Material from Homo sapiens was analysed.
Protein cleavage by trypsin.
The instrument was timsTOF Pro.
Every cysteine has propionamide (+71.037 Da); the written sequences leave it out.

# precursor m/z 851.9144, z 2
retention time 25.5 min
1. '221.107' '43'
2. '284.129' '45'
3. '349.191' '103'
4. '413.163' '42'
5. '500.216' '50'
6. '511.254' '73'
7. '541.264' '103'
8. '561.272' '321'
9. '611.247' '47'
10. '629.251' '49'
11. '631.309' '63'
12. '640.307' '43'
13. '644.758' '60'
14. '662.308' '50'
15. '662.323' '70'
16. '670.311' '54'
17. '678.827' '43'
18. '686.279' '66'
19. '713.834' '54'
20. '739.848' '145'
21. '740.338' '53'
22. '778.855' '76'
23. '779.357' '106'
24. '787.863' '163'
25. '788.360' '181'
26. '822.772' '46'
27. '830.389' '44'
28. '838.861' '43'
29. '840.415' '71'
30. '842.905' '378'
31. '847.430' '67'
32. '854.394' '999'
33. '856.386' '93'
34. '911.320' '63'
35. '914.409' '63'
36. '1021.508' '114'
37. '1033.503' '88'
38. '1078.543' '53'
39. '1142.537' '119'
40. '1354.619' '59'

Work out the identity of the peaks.
349.191 (y3), 541.264 (b5), 561.272 (y5), 662.323 (y6), 670.311 (b6), 778.855 (b14²⁺), 779.357 (y14-NH3²⁺), 787.863 (y14²⁺), 788.360 (y14²⁺ M+1), 842.905 (p-H2O²⁺), 847.430 (y8), 856.386 (b7), 1033.503 (y9), 1142.537 (b10), 1354.619 (b12)

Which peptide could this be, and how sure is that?
KPAEDEWGKTPDAMK
Conf.: 0.99

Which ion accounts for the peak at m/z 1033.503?
m/z 1033.503 is identified as y9, representing the last 9 residues (WGKTPDAMK), charge 1+.

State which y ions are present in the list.
y3, y5, y6, y8, y9 and y14.

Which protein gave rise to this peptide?
Ferritin light chain (FTL, P02792), residues 84 to 98.

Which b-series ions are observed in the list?
b5, b6, b7, b10, b12 and b14.